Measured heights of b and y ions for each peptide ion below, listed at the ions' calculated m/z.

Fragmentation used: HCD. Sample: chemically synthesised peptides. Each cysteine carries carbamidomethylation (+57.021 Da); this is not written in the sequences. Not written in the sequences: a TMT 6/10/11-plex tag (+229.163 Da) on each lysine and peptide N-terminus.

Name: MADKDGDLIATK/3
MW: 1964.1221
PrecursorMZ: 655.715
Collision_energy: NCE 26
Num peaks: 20
361.211 7 b1
376.276 7 y1
432.248 2 b2
452.770 2 b4^2
477.323 9 y2
510.283 55 b5^2
538.794 3 b6^2
547.275 18 b3
548.361 23 y3
596.308 100 b7^2
652.850 19 b8^2
661.445 12 y4
709.392 30 b9^2
744.910 15 b10^2
767.448 3 y10^2
774.529 42 y5
795.434 4 b11^2
802.967 8 y11^2
946.577 21 y7
1191.608 1 b7

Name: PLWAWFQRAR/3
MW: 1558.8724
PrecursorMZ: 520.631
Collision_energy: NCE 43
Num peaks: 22
175.119 62 y1
201.632 2 y3^2
246.156 21 y2
265.662 3 y4^2
327.223 5 b1
339.196 9 y5^2
402.257 5 y3
432.235 13 y6^2
440.307 100 b2
467.754 7 y7^2
530.316 10 y4
560.794 16 y8^2
617.336 18 y9^2
626.386 69 b3
657.869 11 b8^2
677.384 15 y5
697.423 67 b4
863.464 9 y6
883.503 8 b5
934.501 11 y7
1120.580 4 y8
1233.664 3 y9

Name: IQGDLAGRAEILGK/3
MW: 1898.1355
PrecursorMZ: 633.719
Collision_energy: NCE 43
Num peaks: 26
343.254 43 b1
376.276 40 y1
433.297 100 y2
471.313 18 b2
520.806 8 b8^2
528.334 5 b3
536.837 5 y8^2
546.381 39 y3
572.356 4 y9^2
620.846 14 b10^2
628.898 35 y10^2
643.361 61 b4
659.465 19 y4
677.388 3 b11^2
686.411 3 y11^2
714.922 5 y12^2
733.930 2 b12^2
756.445 19 b5
762.441 2 b13^2
778.952 10 y13^2
788.508 7 y5
827.482 11 b6
859.545 11 y6
884.504 7 b7
1072.668 2 y8
1143.705 2 y9

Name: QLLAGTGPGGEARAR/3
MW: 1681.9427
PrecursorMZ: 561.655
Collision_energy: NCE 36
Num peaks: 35
175.119 47 y1
201.632 3 y3^2
237.151 69 y4^2
246.156 13 y2
301.672 2 y5^2
330.183 6 y6^2
358.229 63 b1
358.694 3 y7^2
402.257 2 y3
407.220 75 y8^2
435.731 74 y9^2
471.313 93 b2
473.294 15 y4
486.254 22 y10^2
514.765 23 y11^2
550.284 32 y12^2
584.397 100 b3
602.337 5 y5
606.826 34 y13^2
655.434 57 b4
659.358 11 y6
663.368 54 y14^2
712.456 64 b5
716.380 20 y7
719.404 27 b13^2
754.923 25 b14^2
813.503 35 b6
870.525 48 b7
971.502 6 y10
1024.599 2 b9
1028.523 11 y11
1099.560 9 y12
1210.663 10 b11
1212.644 4 y13
1325.728 3 y14

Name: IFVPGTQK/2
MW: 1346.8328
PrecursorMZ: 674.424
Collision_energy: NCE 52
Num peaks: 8
343.254 100 b1
376.276 19 y1
490.323 37 b2
504.334 5 y2
589.391 3 b3
605.382 2 y3
662.403 4 y4
759.456 6 y5

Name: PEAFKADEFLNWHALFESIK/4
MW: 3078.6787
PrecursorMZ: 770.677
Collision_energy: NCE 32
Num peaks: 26
376.276 27 y1
456.266 2 b2
489.360 15 y2
516.318 2 b5^2
576.392 38 y3
587.345 10 y8^2
609.350 22 b7^2
673.871 12 b8^2
674.371 8 b4
680.385 2 y9^2
682.028 60 b13^3
705.434 35 y4
705.707 100 b14^3
743.402 55 b15^3
747.406 18 b9^2
792.424 18 b16^3
803.948 18 b10^2
835.439 20 b17^3
852.503 55 y5
860.969 80 b11^2
864.449 5 b18^3
932.004 5 y13^2
954.009 38 b12^2
965.587 32 y6
1036.624 27 y7
1173.683 2 y8

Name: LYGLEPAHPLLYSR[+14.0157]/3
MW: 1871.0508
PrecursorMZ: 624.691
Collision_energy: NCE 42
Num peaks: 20
189.135 26 y1
276.167 6 y2
343.254 36 b1
381.729 4 y6^2
439.230 13 y3
450.259 3 y7^2
506.318 24 b2
534.303 1 y9^2
552.314 30 y4
555.811 2 b8^2
563.339 63 b3
665.398 21 y5
676.423 52 b4
762.451 100 y6
805.466 79 b5
899.510 5 y7
902.518 20 b6
970.547 2 y8
973.556 20 b7
1067.600 5 y9

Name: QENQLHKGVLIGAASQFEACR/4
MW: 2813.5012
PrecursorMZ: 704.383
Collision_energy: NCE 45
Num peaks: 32
120.081 34 Imm-F
175.119 51 y1
335.150 13 y2
358.229 36 b1
406.187 46 y3
446.263 34 b7^3
465.270 80 b8^3
487.271 40 b2
490.262 19 b6^2
498.293 43 b9^3
535.229 31 y4
535.987 18 b10^3
573.682 4 b11^3
592.689 5 b12^3
601.314 58 b3
668.891 17 b7^2
682.298 47 y5
697.401 32 b8^2
729.373 100 b4
746.935 24 b9^2
803.477 12 b10^2
810.356 13 y6
842.457 64 b5
888.530 5 b12^2
897.388 28 y7
968.425 14 y8
979.516 13 b6
1039.463 6 y9
1096.484 30 y10
1209.568 10 y11
1322.652 4 y12
1478.742 3 y14

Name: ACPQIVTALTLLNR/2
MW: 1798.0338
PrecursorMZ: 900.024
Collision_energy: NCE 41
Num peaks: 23
175.119 62 y1
289.162 11 y2
301.207 100 b1
402.246 18 y3
461.238 92 b2
515.330 12 y4
558.291 4 b3
616.378 11 y5
686.349 79 b4
729.462 10 y6
799.433 48 b5
800.499 14 y7
898.502 24 b6
901.547 22 y8
999.549 13 b7
1000.615 29 y9
1070.587 12 b8
1113.699 15 y10
1183.671 4 b9
1241.758 7 y11
1284.718 3 b10
1338.810 38 y12
1498.841 10 y13

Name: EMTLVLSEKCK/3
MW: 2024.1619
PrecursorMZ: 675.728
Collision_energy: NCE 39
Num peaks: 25
359.213 100 b1
376.276 60 y1
447.286 48 y3^2
490.253 47 b2
511.807 16 y4^2
536.306 50 y2
555.323 43 y5^2
591.301 71 b3
611.865 68 y6^2
661.399 56 y7^2
704.385 89 b4
717.941 21 y8^2
745.439 14 b9^2
768.465 25 y9^2
803.453 80 b5
825.454 6 b10^2
833.985 28 y10^2
893.564 14 y3
916.538 29 b6
1003.570 11 b7
1022.607 6 y4
1109.639 31 y5
1132.612 6 b8
1222.723 19 y6
1321.791 8 y7

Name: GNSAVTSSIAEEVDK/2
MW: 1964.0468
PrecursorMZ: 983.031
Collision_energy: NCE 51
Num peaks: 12
287.192 39 b1
376.276 58 y1
401.235 54 b2
488.267 100 b3
491.303 13 y2
559.304 90 b4
560.308 13 y8^2
590.371 5 y3
658.372 31 b5
759.420 15 b6
846.452 5 b7
933.484 5 b8

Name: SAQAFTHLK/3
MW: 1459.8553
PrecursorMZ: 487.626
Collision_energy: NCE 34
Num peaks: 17
313.713 68 y3^2
317.202 3 b1
364.237 18 y4^2
376.276 83 y1
388.239 8 b2
437.771 3 y5^2
486.759 20 b7^2
489.360 100 y2
516.298 28 b3
543.301 4 b8^2
572.837 1 y8^2
587.335 49 b4
626.419 25 y3
727.466 11 y4
734.403 22 b5
835.451 24 b6
874.535 2 y5